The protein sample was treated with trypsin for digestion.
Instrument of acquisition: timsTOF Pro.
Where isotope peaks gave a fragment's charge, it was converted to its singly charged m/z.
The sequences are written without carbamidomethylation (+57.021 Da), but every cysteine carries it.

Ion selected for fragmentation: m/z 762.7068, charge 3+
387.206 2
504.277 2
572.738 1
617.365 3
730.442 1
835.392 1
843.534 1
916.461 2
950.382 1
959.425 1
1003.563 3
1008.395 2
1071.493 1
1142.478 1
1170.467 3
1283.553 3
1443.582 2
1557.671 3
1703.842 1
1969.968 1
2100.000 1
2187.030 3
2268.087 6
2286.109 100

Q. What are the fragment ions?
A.
y5 504.28
y6 617.37
y7 730.44
b14^2 835.39
y8 843.53
y16^2 916.46
b8 950.38
y9 1003.56
a10 1142.48
b10 1170.47
b11 1283.55
b12 1443.58
y15 1703.84
y18 2100.00
y19 2187.03
prec 2286.11

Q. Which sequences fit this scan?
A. VSMHQDN[Deamidated]HGYICLLIQGATK [90%] or VSMHQ[Deamidated]DNHGYICLLIQGATK [5%]
These differ only in where the modification sits.

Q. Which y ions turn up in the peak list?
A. y5, y6, y7, y8, y9, y15, y16, y18 and y19.

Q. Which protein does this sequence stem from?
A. Palladin (PALLD, Q8WX93), residues 1281 to 1300.